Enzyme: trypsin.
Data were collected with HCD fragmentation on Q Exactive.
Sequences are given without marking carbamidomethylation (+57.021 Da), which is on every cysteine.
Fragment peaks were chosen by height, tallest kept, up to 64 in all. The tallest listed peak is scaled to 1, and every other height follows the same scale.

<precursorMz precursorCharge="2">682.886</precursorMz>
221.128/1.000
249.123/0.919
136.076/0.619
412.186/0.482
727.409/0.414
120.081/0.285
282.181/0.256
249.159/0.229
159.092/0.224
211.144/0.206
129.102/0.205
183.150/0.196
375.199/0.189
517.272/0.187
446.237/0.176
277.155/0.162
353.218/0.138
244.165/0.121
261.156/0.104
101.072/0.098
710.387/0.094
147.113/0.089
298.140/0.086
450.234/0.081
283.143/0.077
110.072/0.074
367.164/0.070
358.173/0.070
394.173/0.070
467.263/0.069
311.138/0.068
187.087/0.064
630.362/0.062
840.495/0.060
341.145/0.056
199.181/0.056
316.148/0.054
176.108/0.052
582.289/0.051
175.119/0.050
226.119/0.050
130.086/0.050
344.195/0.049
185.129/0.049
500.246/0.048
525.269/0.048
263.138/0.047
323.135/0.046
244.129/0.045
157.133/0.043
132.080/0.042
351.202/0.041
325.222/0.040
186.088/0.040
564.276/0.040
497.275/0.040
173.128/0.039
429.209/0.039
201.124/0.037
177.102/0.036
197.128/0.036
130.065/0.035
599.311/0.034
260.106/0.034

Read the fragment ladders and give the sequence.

The neutral mass is 1363.757 Da for the 2+ precursor at m/z 682.886.

y ladder, read from the C-terminal end, beginning with water plus a proton (19.018):
y1 147.113: +128.095 = K
y2 261.156: +114.043 = N
y3 375.199: +114.043 = N
y4 446.237: +71.038 = A
y5 517.272: +71.035 = A
y6 630.362: +113.090 = L/I
y7 727.409: +97.047 = P
y8 840.495: +113.086 = L/I
Delta mass, final y ion to intact peptide (MH+): 524.27 = a gap (residues unknown)

b series, read from the N-terminus, starting from a proton (1.007):
b2 249.123: +248.116 = perhaps F + T (order unknown)
b3 412.186: +163.063 = Y
b4 525.269: +113.083 = L/I

That gives [gap 248.116]YLLPLAANNK; these steps do not settle the rest. Read L as L or I.

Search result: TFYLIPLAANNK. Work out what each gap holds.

248.116 Da is TF, whose residues add up to 248.116.
Total: 1363.750 Da calculated, 1363.757 Da from the precursor.

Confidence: 99%
Peak labels:
| m/z | ion |
|---|---|
| 120.081 | imm(F) |
| 129.102 | y1-H2O |
| 130.086 | y1-NH3 |
| 136.076 | imm(Y) |
| 147.113 | y1 |
| 157.133 | LA-CO internal |
| 183.150 | IP-CO internal |
| 185.129 | LA internal |
| 186.088 | AN internal |
| 211.144 | IP internal |
| 221.128 | a2 |
| 244.129 | y2-NH3 |
| 249.123 | b2 |
| 249.159 | YL-CO internal |
| 261.156 | y2 |
| 277.155 | YL internal |
| 282.181 | PLA internal |
| 283.143 | FY-CO internal |
| 311.138 | FY internal |
| 353.218 | PLAA internal |
| 358.173 | y3-NH3 |
| 375.199 | y3 |
| 394.173 | b3-H2O |
| 412.186 | b3 |
| 429.209 | y4-NH3 |
| 446.237 | y4 |
| 467.263 | PLAAN internal |
| 497.275 | a4 |
| 500.246 | y5-NH3 |
| 517.272 | y5 |
| 525.269 | b4 |
| 630.362 | y6 |
| 710.387 | y7-NH3 |
| 727.409 | y7 |
| 840.495 | y8 |